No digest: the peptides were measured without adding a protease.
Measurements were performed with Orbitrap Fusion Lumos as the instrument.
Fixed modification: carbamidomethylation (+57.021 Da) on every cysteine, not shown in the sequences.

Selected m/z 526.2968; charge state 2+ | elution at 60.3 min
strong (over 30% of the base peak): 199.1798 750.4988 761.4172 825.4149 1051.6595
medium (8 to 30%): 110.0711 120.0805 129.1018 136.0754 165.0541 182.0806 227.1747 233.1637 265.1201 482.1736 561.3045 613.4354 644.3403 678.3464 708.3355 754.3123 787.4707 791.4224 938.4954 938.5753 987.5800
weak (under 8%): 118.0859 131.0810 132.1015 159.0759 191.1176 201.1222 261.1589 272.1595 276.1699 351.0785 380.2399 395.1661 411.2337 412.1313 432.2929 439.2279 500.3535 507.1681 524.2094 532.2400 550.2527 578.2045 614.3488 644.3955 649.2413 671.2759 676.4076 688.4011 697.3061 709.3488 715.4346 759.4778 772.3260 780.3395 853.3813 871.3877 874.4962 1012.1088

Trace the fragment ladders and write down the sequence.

The precursor is at m/z 526.2968, its charge is 2+, and its neutral mass is 1050.579 Da.

y-ion ladder, read starting at the C-terminus, from H2O plus a proton (19.018):
y1 118.0859: +99.0681 = V
y2 265.1201: +147.0342 = M(+15.99)
y? 550.2527: +285.1326 = perhaps E + R, or V + W (order unknown)
y? 678.3464: +128.0937 = K
y? 825.4149: +147.0685 = F
y? 938.4954: +113.0805 = L/I
End of the y ladder to MH+: 113.09 = L/I

b ladder from the N-terminus, baseline proton = 1.007:
b2 227.1747: +226.1674 = a gap consistent with L/I + L/I
b? 688.4011: +461.2264 = an unresolved gap
b? 787.4707: +99.0696 = V
Remainder from the last b ion to MH+ minus water: 246.11 = perhaps M(+15.99) + V (order unknown)

Across the two ladders, b 688.4011 to the complement of y 550.2527: 186.06 = perhaps W, or A + D, or E + G (order unknown)

What the steps support is LLFK(186.06 Da)VM[Oxidation]V; they leave the rest open. Each L may be isoleucine.

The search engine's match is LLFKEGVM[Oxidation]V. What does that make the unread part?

EG accounts for the 186.06 gap (calc. 186.064).
Total: 1050.578 Da calculated, 1050.579 Da from the precursor.

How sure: near certain, 99%
Matched peaks: y1 (118.0859) | y2 (265.1201) | y5 (550.2527) | y6 (678.3464) | y7 (825.4149) | y8 (938.4954) | b2 (227.1747) | b6 (688.4011) | b7 (787.4707) | y2-CH4SO (201.1222) | y5-H2O (532.2400) | y7-CH4SO (761.4172) | y8-CH4SO (874.4962) | b5-NH3 (614.3488) | a2 (199.1798) | a7 (759.4778) | F immonium (120.0805)
Apparently also in the isolation window: STLHLVLRL (2+), giving y1 (132.1015) | b4 (439.2279) | y4 (500.3535) | y5 (613.4354) | y6 (750.4988)